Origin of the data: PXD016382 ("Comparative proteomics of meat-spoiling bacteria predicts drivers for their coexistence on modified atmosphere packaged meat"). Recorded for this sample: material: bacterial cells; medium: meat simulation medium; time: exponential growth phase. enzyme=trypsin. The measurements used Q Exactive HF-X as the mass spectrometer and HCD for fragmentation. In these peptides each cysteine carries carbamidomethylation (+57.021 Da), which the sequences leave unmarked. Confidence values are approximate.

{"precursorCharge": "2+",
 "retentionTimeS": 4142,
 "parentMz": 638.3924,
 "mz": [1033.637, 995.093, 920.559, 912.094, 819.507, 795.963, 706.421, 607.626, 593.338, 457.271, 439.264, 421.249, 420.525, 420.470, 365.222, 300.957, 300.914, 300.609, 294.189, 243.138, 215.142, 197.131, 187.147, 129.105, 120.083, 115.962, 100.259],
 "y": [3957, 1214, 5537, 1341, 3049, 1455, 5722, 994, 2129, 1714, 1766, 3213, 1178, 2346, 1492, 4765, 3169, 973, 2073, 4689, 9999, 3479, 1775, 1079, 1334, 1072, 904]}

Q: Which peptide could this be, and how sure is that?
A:
  EILTILDLAFK: 0.99

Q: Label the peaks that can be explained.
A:
* 120.083 = imm(F)
* 129.105 = y1-H2O
* 215.142 = a2
* 243.138 = b2
* 294.189 = y2
* 365.222 = y3
* 439.264 = b4-H2O
* 457.271 = b4
* 593.338 = y5
* 706.421 = y6
* 819.507 = y7
* 920.559 = y8
* 1033.637 = y9

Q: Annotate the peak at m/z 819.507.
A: The peak at m/z 819.507 comes from y7, that is, the last 7 residues (ILDLAFK), charge 1+.